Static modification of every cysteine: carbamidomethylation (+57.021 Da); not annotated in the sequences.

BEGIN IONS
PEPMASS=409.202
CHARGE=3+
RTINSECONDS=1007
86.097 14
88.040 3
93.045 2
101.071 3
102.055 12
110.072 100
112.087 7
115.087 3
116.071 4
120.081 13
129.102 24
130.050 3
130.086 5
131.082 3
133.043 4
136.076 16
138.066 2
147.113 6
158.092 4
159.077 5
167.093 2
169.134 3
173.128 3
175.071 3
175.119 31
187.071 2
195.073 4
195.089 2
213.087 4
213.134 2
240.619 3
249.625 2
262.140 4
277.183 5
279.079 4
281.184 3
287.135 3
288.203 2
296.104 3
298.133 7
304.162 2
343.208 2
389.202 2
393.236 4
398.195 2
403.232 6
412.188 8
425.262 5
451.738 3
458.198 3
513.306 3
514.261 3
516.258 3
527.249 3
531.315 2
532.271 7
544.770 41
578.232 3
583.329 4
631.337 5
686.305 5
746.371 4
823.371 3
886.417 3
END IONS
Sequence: HGERDVEVER
Confidence in the match: very strong
Mods: none
Elemental formula: C49H80N18O19
Monoisotopic mass: 1224.5847 Da
Backbone bonds with an ion: 9 of 9
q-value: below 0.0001
From protein: Plectin (PLEC, Q15149)
Residues: 1304-1313
Taxon: Homo sapiens
Order not fixed by the main ion series: none
Peak identities: 88.040: imm D, 102.055: imm E, 110.072: imm H, 112.087: imm R-NH3, 158.092: y1-NH3, 159.077: int GE-CO, 167.093: a2, 175.119: y1, 187.071: int GE, 195.089: b2, 240.619: b4++, 287.135: y2-NH3, 298.133: b5++, 304.162: y2, 403.232: y3, 412.188: b7++, 451.738: y7++, 458.198: int GERD, 514.261: y4-H2O, 516.258: y8++, 532.271: y4, 544.770: y9++, 578.232: b5-NH3, 631.337: y5, 746.371: y6, 823.371: b7

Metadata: The sample derives from Homo sapiens. The study examines how stable lentiviral overexpression of HDAC5 changes the proteome of four urothelial carcinoma cell lines (RT112, VM-Cub-1, SW1710, UM-UC-3), each compared with its vector-only control. A benign immortalized urothelial cell line (HBLAK) with vector only was included as a non-cancerous reference. Recorded for this sample: strain: SW1710; material: cultured cells; genotype: empty vector control; health: urothelial carcinoma; medium: DMEM GlutaMAX with 10% fetal calf serum. enzyme=trypsin. Spectra were recorded on Q Exactive using HCD fragmentation.